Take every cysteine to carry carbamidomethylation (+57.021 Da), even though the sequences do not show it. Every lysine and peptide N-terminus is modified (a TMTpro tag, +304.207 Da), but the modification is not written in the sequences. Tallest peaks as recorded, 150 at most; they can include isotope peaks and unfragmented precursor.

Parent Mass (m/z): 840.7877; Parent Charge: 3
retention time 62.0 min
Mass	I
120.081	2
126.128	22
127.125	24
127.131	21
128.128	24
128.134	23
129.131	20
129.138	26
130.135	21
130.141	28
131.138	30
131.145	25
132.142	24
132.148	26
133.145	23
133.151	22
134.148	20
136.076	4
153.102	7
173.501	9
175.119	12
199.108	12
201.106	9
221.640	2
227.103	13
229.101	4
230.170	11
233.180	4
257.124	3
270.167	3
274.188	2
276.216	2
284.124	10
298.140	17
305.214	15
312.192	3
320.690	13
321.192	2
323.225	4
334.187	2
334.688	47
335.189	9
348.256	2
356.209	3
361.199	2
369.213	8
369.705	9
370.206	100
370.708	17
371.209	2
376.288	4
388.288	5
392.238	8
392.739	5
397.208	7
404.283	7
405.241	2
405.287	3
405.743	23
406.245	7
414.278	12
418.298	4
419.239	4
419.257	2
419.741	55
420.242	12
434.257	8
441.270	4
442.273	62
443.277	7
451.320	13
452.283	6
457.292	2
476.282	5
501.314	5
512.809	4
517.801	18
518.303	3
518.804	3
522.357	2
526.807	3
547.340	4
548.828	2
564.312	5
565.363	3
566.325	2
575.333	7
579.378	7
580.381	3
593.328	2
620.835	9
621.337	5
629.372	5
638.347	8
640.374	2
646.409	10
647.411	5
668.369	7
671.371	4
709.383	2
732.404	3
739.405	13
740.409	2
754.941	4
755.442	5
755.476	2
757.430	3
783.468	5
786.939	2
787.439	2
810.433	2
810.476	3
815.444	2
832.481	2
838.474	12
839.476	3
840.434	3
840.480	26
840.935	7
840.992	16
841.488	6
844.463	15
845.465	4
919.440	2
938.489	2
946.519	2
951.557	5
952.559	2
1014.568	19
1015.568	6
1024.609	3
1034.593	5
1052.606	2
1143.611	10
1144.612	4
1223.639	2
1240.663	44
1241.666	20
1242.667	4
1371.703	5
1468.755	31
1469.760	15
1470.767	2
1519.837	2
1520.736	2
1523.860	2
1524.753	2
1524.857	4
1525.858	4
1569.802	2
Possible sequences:
#1 HPEAVLTPMPEGLSQQQVVR: very strong
Mods: only the fixed ones; Formula: C104[13C]7H183N29[15N]2O33S; Share of listed intensity explained: 76%; Cleavages seen: 17 of 19; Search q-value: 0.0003; Precursor neutral mass: 2519.341 Da
Explained peaks: 126.128 is reporter; 127.125 is reporter; 127.131 is reporter; 128.128 is reporter; 128.134 is reporter; 129.131 is reporter; 129.138 is reporter; 130.135 is reporter; 130.141 is reporter; 131.138 is reporter; 131.145 is reporter; 132.142 is reporter; 132.148 is reporter; 133.145 is reporter; 133.151 is reporter; 134.148 is reporter; 175.119 is y1; 199.108 is TP internal; 201.106 is PM-CO internal; 221.640 is b1(2+); 227.103 is PE internal; 229.101 is PM internal; 257.124 is QQ internal; 270.167 is b2(2+); 274.188 is y2; 284.124 is PEG internal; 298.140 is PEA internal; 305.214 is intact tag; 312.192 is LTP internal; 334.688 is b3(2+); 335.189 is b3(2+) iso1; 361.199 is b4-H2O(2+); 370.206 is b4(2+); 370.708 is b4(2+) iso1; 371.209 is b4(2+) iso2; 397.208 is PEAV internal; 414.278 is a1; 419.741 is b5(2+); 420.242 is b5(2+) iso1; 442.273 is b1; 443.277 is b1 iso1; 476.282 is b6(2+); 501.314 is y4; 517.801 is b7-H2O(2+); 518.303 is b7-H2O(2+) iso1; 518.804 is b7-H2O(2+) iso2; 526.807 is b7(2+); 566.325 is b8-H2O(2+); 575.333 is b8(2+); 620.835 is y11(2+); 621.337 is y11(2+) iso1; 629.372 is y5; 640.374 is a3; 668.369 is b3; 739.405 is b4; 740.409 is b4 iso1; 757.430 is y6; 810.476 is a5; 838.474 is b5; 839.476 is b5 iso1; 844.463 is y7; 845.465 is y7 iso1; 951.557 is b6; 952.559 is b6 iso1; 1014.568 is y9; 1015.568 is y9 iso1; 1024.609 is a7; 1034.593 is b7-H2O; 1052.606 is b7; 1143.611 is y10; 1144.612 is y10 iso1; 1223.639 is y11-NH3; 1240.663 is y11; 1241.666 is y11 iso1; 1242.667 is y11 iso2; 1371.703 is y12; 1468.755 is y13; 1469.760 is y13 iso1; 1470.767 is y13 iso2; 1569.802 is y14

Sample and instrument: Sample: Rattus norvegicus. Digestion of the proteins employed trypsin. Acquired on Orbitrap Fusion with HCD.